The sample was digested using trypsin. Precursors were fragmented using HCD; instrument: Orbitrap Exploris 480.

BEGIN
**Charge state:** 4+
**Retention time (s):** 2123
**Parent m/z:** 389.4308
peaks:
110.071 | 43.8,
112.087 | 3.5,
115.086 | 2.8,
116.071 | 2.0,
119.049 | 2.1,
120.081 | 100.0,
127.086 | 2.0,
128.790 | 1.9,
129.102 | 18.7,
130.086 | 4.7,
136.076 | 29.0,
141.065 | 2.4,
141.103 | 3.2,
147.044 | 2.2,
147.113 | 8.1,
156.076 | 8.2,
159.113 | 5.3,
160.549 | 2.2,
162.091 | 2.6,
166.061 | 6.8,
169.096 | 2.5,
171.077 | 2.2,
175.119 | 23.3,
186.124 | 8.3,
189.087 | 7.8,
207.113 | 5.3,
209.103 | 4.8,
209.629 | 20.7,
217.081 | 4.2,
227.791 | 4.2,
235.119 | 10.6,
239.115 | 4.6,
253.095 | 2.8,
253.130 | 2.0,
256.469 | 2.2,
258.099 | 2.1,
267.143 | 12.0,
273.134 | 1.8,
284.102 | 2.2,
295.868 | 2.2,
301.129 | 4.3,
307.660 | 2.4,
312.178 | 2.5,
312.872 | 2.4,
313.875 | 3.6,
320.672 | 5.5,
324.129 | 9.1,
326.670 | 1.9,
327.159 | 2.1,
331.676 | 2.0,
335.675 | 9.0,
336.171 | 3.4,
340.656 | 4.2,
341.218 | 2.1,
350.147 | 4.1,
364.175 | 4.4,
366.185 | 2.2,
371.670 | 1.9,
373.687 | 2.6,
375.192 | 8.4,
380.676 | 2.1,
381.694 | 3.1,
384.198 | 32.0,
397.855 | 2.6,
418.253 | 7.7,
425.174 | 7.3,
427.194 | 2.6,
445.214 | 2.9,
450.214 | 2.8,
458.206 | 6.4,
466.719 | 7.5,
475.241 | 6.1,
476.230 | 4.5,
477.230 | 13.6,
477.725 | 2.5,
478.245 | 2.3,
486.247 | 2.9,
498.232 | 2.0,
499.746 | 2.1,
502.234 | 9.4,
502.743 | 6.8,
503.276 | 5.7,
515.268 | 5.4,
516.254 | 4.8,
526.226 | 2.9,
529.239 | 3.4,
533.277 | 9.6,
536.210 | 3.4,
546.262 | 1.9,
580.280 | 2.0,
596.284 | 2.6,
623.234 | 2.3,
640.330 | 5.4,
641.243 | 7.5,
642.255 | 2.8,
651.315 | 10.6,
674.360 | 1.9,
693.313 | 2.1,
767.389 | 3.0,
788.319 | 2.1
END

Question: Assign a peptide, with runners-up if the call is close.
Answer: FSETHADPHN[+0.9840]SRR
Reliability: secure
Other possibilities: none

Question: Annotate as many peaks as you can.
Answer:
- y1, 175.119
- y3, 418.253
- y3(2+), 209.629
- y4, 533.277
- y4(2+), 267.143
- y5(2+), 335.675
- y6, 767.389
- y6(2+), 384.198
- y6(3+), 256.469
- y8(2+), 477.230
- y9(3+), 364.175
- y10(2+), 596.284
- y10(3+), 397.855
- b7, 788.319
- y4-H2O, 515.268
- y4-NH3, 516.254
- y5-H2O(2+), 326.670
- y5-NH3(2+), 327.159
- y6-H2O(2+), 375.192
- a2, 207.113
- internal SE-CO, 189.087
- internal HA, 209.103
- internal SE, 217.081
- internal PH, 235.119
- internal TH, 239.115
- internal HN[+0.9840], 253.095
- internal HAD, 324.129
- internal DPH, 350.147
- internal THAD, 425.174
- Imm-H, 110.071
- Imm-R-NH3, 112.087
- Imm-F, 120.081

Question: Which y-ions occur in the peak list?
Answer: y1, y3, y4, y5, y6, y8, y9 and y10.

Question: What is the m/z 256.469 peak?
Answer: m/z 256.469 is due to y6(3+), that is, the last 6 residues (PHNSRR), charge 3+.

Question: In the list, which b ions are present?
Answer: b7.